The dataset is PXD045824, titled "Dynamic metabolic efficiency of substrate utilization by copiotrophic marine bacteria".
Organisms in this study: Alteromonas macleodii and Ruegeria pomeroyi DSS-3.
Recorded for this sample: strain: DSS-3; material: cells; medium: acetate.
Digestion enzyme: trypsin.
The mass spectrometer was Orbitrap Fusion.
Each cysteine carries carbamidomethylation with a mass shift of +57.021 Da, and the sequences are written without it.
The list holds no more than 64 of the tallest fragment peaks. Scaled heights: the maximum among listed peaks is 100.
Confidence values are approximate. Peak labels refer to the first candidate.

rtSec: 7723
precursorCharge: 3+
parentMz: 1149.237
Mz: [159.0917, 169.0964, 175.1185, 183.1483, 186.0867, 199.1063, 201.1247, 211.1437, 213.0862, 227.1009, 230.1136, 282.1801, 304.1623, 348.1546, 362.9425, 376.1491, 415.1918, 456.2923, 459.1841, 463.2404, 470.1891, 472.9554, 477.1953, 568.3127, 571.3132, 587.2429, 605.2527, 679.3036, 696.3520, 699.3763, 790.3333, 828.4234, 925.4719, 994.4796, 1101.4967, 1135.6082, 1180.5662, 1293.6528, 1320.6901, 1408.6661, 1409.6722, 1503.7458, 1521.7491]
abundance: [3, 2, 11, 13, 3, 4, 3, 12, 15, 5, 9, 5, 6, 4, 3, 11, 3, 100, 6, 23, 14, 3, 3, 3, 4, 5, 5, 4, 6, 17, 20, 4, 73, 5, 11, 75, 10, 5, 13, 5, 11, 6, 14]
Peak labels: {"159.0917": "imm. W", "169.0964": "b2", "175.1185": "y1", "183.1483": "int(PL-28)", "186.0867": "int(QG)", "199.1063": "int(PE-28)", "211.1437": "int(PL)", "213.0862": "int(PD)", "227.1009": "int(PE)", "230.1136": "int(TQ)", "282.1801": "b3", "376.1491": "int(PDY)", "415.1918": "int(TQGQ)", "456.2923": "y4", "463.2404": "y9^2", "470.1891": "int(PEGAD)", "477.1953": "int(PDYT)", "568.3127": "y11^2", "571.3132": "y5", "605.2527": "int(PDYTQ)", "696.3520": "b7", "699.3763": "y7", "828.4234": "y8", "925.4719": "y9", "994.4796": "b11", "1135.6082": "y11", "1180.5662": "b12", "1293.6528": "b13", "1320.6901": "y13", "1408.6661": "b14", "1503.7458": "b15-18", "1521.7491": "b15"}
What it could be:
1. APLVEGEGPSGWLDLPDYTQGQPLPEGADPLAR [99%]
Chemical formula: C154H233N39O51
Backbone bonds with an ion: 16 of 32
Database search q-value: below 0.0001
From protein: Chromosome partition protein Smc (smc, Q5LNH7)
Protein positions: 537-569
Organism: Ruegeria pomeroyi
Measured neutral mass: 3444.689 Da